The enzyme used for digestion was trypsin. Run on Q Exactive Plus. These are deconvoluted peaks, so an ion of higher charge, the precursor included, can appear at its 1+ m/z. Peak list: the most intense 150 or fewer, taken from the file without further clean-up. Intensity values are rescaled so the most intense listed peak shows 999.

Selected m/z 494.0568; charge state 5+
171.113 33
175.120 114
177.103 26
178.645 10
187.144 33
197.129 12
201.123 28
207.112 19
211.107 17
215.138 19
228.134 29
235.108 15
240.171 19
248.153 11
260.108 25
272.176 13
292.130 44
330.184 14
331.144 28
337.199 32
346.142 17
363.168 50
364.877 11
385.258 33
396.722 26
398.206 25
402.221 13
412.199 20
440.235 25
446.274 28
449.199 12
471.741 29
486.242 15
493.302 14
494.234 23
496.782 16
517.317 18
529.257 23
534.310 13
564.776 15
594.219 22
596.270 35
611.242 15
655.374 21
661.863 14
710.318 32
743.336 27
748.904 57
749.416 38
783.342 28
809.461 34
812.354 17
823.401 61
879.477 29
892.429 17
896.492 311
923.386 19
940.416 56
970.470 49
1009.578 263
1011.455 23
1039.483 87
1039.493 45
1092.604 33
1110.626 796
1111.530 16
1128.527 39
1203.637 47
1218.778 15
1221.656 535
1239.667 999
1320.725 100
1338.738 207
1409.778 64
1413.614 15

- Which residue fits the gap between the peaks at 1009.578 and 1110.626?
  The peaks are 101.048 apart, matching threonine (T) with residue mass 101.048.

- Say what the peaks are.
  171.113 -> int(AV), 175.120 -> y1+, 187.144 -> int(TL-CO), 197.129 -> int(TL-H2O), 201.123 -> int(LS), 207.112 -> int(FS-CO), 211.107 -> b2-NH3+, 215.138 -> int(TL), 228.134 -> b2+, 235.108 -> int(FS), 337.199 -> y8+++, 385.258 -> y3+, 396.722 -> y6-NH3++, 412.199 -> b7++, 440.235 -> y7-NH3++, 496.782 -> y8-NH3++, 529.257 -> b9++, 564.776 -> b10++, 655.374 -> y5-NH3+, 710.318 -> b6+, 748.904 -> y13++, 809.461 -> y6+, 823.401 -> b7+, 879.477 -> y7-NH3+, 896.492 -> y7+, 970.470 -> b8+, 1009.578 -> y8+, 1039.483 -> b9-H2O+, 1092.604 -> y9-H2O+, 1110.626 -> y9+, 1111.530 -> b10-NH3+, 1128.527 -> b10+, 1221.656 -> y10-H2O+, 1239.667 -> y10+, 1320.725 -> y11-H2O+, 1338.738 -> y11+, 1409.778 -> y12+

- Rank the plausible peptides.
  VQDTHELFSAVETLSHMRPLR
Confidence: 99%

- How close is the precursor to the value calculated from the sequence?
  Error -0.4 ppm vs. calculated m/z 494.0570.

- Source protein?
  Protein lysine acetyltransferase (pat, A0AB37VLT9), residues 267 to 287; the same sequence is also encoded elsewhere (other genes: 4).

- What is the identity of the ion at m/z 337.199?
  That's y8+++ at m/z 337.199, in other words the last 8 residues (LSHMRPLR), charge 3+.